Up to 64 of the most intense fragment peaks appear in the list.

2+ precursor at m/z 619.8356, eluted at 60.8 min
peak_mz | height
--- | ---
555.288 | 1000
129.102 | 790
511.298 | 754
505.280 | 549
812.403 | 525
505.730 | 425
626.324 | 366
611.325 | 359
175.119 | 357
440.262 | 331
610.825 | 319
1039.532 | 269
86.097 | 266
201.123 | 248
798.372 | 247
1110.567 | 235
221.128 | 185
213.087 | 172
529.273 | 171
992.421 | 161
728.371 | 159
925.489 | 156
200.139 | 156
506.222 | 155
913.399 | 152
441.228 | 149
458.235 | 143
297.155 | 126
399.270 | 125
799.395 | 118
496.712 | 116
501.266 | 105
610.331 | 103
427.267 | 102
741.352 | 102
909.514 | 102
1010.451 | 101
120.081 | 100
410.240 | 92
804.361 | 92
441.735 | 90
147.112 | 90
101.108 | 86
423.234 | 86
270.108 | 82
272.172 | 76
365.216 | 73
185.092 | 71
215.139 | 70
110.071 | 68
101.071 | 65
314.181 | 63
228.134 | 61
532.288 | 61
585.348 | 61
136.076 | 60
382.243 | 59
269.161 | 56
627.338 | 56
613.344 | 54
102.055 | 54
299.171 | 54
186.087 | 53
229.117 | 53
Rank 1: KANLWDAPPAR
Posterior probability: 99%
Mods: none; Chemical formula: C56H87N17O15; Calculated monoisotopic mass: 1237.6568 Da; Matched intensity: 44%; Bonds covered: 8 of 10; Observed mass: 1237.657 Da; Stretches of unproven order: P8-A10
Fragment assignments: imm(L/I) 86.10, a1 101.11, y1 175.12, int. AN 186.09, b2 200.14, int. NL 228.13, b3-NH3 297.16, int. ANL 299.17, b3 314.18, a4 399.27, b4-NH3 410.24, y4-NH3 423.23, b4 427.27, y4 440.26, y5 511.30, a5 585.35, parent-H2O++ 610.83, parent-NH3++ 611.33, b5 613.34, y6 626.32, b6 728.37, y7 812.40, y8 925.49, y9 1039.53, y10 1110.57
Another precursor seems to contribute: DLPDGPDAPADR/2 at m/z 619.79, with b2 229.12, y4 458.24, y5 529.27, y7 741.35, y8 798.37, y9 913.40, y10 1010.45

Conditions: Species listed for the study: Homo sapiens and Mus musculus. The protein sample was treated with trypsin for digestion. The spectra were recorded on Q Exactive.